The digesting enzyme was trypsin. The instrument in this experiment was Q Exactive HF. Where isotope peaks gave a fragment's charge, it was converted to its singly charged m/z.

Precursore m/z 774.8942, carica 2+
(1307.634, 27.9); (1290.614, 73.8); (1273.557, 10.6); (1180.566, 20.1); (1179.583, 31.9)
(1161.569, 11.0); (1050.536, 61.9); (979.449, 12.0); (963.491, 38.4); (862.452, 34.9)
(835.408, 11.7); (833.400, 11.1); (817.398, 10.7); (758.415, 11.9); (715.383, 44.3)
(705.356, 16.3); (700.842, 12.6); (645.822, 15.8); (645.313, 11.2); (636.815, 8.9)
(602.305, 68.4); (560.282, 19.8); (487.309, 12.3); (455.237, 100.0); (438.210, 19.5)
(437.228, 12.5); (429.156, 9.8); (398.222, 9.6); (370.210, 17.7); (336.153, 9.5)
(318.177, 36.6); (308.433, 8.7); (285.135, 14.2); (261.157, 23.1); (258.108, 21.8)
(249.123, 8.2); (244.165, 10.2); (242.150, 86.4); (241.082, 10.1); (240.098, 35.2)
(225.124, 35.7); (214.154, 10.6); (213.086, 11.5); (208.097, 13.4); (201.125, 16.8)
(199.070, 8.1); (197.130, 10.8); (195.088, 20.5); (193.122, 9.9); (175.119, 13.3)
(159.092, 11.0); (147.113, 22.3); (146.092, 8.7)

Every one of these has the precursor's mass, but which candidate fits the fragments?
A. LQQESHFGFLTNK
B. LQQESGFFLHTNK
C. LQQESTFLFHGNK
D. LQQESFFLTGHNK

(C)
Matched b and y ions per candidate: 8 for A, 8 for B, 13 for C and 10 for D.

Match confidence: 99%
Fragment annotation:
147.113	y1
195.088	HG internal
214.154	a2
225.124	b2-NH3
240.098	QE-H2O internal
242.150	b2
249.123	TF internal
258.108	QE internal
261.157	y2
285.135	FH internal
318.177	y3
336.153	STF internal
370.210	b3
437.228	y4-H2O
438.210	y4-NH3
455.237	y4
602.305	y5
645.313	y11-H2O++
715.383	y6
862.452	y7
963.491	y8
1050.536	y9
1161.569	y10-H2O
1179.583	y10
1290.614	y11-NH3
1307.634	y11